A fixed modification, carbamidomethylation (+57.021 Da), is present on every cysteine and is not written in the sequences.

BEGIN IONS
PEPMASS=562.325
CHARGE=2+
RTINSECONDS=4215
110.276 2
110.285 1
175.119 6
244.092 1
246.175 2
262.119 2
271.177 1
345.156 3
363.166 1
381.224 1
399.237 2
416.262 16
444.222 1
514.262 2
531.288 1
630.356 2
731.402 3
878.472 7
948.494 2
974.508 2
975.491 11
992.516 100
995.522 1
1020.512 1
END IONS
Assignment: [Dimethyl:2H(4)]-VNFTVDQIR
Chance of being right: 90%
Theoretical neutral mass: 1122.6335 Da; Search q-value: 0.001; From protein: Elongation factor 2 (Eef2, P58252); Position in protein: 2-10
Fragment matches: 175.119: y1 | 416.262: y3 | 531.288: y4 | 630.356: y5 | 731.402: y6 | 878.472: y7 | 992.516: y8 | 246.175: b2 | 271.177: y2-17 | 399.237: y3-17 | 514.262: y4-17 | 974.508: y8-18 | 975.491: y8-17 | 244.092: DQ internal | 262.119: NF internal | 345.156: NFT-18 internal | 363.166: NFT internal

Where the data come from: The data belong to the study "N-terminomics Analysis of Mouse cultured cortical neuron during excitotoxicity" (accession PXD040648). The sample analysed here came from Mus musculus. RIPA lysates, acetone precipitation, reduction/alkylation, light/heavy formaldehyde dimethylation, 1:1 mixing, trypsin digestion, polyglycerol-aldehyde negative selection of N-terminal peptides (TAILS), SDB-RPS desalting, fractionation, LC-MS/MS on LTQ-Orbitrap. Experimental condition: strain: C57BL/6; material: primary cortical neurons (embryonic, 7 days in vitro); medium: neurobasal medium with B27; extract: N-terminal peptide enrichment (TAILS); fraction: fraction 2. Digestion was done with trypsin. How were the spectra acquired? On LTQ Orbitrap, using HCD.